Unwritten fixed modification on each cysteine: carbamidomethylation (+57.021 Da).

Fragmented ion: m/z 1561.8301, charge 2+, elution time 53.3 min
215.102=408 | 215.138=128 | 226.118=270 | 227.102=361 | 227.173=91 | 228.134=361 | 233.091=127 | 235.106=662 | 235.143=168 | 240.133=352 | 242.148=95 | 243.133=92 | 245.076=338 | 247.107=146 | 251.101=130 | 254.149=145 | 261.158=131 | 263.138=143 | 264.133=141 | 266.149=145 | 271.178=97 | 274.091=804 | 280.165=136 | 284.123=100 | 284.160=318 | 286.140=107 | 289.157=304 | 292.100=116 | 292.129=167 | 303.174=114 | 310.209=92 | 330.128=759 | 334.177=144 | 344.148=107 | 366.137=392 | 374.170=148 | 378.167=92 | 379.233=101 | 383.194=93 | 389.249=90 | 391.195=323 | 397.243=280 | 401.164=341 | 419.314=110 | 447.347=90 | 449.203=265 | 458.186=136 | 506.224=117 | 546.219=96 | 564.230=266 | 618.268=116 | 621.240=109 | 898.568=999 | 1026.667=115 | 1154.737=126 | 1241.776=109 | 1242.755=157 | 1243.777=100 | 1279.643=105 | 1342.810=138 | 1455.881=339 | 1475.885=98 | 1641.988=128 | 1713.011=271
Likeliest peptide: YAVDDVQYVDEIASVLTSQKPSVLLTLR
Estimated confidence: good, 90%
PTMs: none | Elemental formula: C140H228N34O46 | Calculated monoisotopic mass: 3121.6547 Da | Precursor error: -2.9 ppm | Explained intensity: 48% | Backbone bonds with an ion: 13 of 27 | Residues whose order the peaks leave open: Y1-A2, V6-I12, S14-V15, P21-L25, T26-R28
Marked peaks:
389.249	y3
898.568	y8
1026.667	y9
1154.737	y10
1241.776	y11
1342.810	y12
1455.881	y13
1641.988	y15
1713.011	y16
235.106	b2
334.177	b3
449.203	b4
564.230	b5
271.178	y2-NH3
546.219	b5-H2O
266.149	internal PSV-H2O
284.160	internal PSV
286.140	internal AVD
330.128	internal VDD
344.148	internal VDE
378.167	internal YVD
391.195	internal VQY
397.243	internal PSVL
401.164	internal AVDD
458.186	internal DDVQ
506.224	internal DVQY

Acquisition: The sample derives from Homo sapiens. The sample: material: urinary exosomes. Peptides were produced with trypsin as the protease. Fragmentation by HCD.